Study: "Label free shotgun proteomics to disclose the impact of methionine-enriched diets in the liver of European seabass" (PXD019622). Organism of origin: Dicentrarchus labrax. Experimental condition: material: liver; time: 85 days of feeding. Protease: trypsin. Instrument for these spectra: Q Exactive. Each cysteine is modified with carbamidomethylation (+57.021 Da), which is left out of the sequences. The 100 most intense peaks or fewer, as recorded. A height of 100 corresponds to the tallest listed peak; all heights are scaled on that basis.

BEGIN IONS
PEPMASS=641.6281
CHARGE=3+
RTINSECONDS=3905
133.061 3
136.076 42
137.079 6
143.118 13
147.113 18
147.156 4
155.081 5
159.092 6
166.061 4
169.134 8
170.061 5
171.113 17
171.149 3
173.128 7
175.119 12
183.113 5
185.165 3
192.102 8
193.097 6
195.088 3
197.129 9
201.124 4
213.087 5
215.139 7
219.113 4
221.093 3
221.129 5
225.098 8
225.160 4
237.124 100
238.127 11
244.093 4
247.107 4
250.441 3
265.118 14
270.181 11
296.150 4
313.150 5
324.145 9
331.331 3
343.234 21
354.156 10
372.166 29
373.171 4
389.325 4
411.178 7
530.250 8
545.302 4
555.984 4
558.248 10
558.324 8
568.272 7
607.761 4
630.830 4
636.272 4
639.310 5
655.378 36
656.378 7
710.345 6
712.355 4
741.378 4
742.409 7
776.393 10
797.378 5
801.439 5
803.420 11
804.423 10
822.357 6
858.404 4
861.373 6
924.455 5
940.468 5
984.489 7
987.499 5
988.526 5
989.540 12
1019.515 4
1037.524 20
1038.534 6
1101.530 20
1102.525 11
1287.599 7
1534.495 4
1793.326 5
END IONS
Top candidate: TYFSHWPDM(ox)SPGSAPVK
Certainty: confident, 99%
Alternative assignments: -
Modified residues: oxidation on M9; Chemical formula: C88H123N21O26S; Monoisotopic mass: 1921.8669 Da; Matched intensity: 62%; Backbone bonds with an ion: 8 of 16; Observed mass: 1921.862 Da; Order not shown by the fragments: T1-Y2, F3-H5, P7-M9, G12-A14, P15-V16
Assigned peaks: 147.113: y(1) +K; 343.234: y(3) +PV; 558.324: y(6) +GSA; 655.378: y(7) +P; 742.409: y(8) +S; 1101.530: y(11) +PDM(ox); 1287.599: y(12) +W; 265.118: b(2) +TY; 636.272: b(5) +FSH; 822.357: b(6) +W; 940.468: y(10)-CH4SO; 1037.524: y(11)-CH4SO; 247.107: b(2)-H2O; 237.124: a(2); 155.081: int. PG; 169.134: int. PV-CO; 197.129: int. PV; 213.087: int. PD; 225.098: int. SH; 296.150: int. HW-CO; 313.150: int. PGSA; 324.145: int. HW; 354.156: int. FSH-H2O; 372.166: int. FSH; 411.178: int. SHW; 558.248: int. FSHW; 136.076: immonium Y; 159.092: immonium W; 137.079: immonium Y M+1; 238.127: a(2) M+1; 373.171: int. FSH M+1; 656.378: y(7) M+1; 1038.534: y(11)-CH4SO M+1; 1102.525: y(11) M+1